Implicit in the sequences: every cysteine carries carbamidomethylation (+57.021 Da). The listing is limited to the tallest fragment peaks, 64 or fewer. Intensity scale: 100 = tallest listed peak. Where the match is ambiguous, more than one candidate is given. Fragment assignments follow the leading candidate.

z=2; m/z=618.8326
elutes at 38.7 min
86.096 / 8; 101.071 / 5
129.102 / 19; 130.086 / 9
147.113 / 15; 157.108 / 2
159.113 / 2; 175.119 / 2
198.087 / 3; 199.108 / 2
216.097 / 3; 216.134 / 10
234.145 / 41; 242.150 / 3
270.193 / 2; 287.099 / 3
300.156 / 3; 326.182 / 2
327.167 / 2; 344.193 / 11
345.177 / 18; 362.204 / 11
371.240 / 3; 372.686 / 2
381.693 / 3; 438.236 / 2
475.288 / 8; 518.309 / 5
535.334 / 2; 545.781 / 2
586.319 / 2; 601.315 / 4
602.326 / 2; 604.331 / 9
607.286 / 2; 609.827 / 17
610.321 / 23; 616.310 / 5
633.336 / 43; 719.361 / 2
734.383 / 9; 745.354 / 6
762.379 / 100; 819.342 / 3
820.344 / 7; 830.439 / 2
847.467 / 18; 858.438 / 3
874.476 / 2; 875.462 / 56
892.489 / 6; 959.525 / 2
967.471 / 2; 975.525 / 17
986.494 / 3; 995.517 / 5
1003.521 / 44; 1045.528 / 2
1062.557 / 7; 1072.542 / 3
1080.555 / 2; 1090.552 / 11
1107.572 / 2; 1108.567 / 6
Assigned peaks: {"b6": 762.38, "b7": 875.46, "b8": 1003.52, "b5": 633.34, "y2": 234.15, "parent-NH3++": 610.32, "y1-H2O": 129.10, "a7": 847.47, "y3-NH3": 345.18, "a8": 975.53, "parent-H2O++": 609.83, "y1": 147.11, "y3-H2O": 344.19, "b9": 1090.55, "y3": 362.20, "y2-H2O": 216.13, "y5": 604.33, "y1-NH3": 130.09, "a6": 734.38, "imm(L/I)": 86.10, "y4": 475.29, "y9-H2O": 1062.56, "b6-NH3": 745.35, "imm(Q)": 101.07, "b5-NH3": 616.31, "b4": 518.31, "b6++": 381.69, "b3": 371.24, "b8-NH3": 986.49, "internal-QS": 216.10, "b9-H2O": 1072.54, "internal-QS-H2O": 198.09, "b7-NH3": 858.44, "internal-IQ": 242.15, "y5-H2O": 586.32, "y8": 967.47, "b2": 270.19, "b7++": 438.24, "b9++": 545.78, "y6": 719.36, "y9": 1080.56, "b6-H2O++": 372.69}
Best candidate: RLTFDEIQSK
Estimated confidence: high
PTMs: none | Monoisotopic mass: 1235.6510 Da | Error: -0.3 ppm | Share of listed intensity explained: 90% | Backbone bonds with an ion: 9 of 9 | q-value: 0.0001 | Precursor neutral mass: 1235.651 Da | Residues the ladder does not order: none

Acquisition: The sample was obtained from Lathyrus oleraceus. Sample conditions: material: chloroplast membrane fraction; extract: sucrose gradient membrane fraction, in-gel tryptic digest. Digestion: trypsin. The instrument used was Orbitrap Eclipse.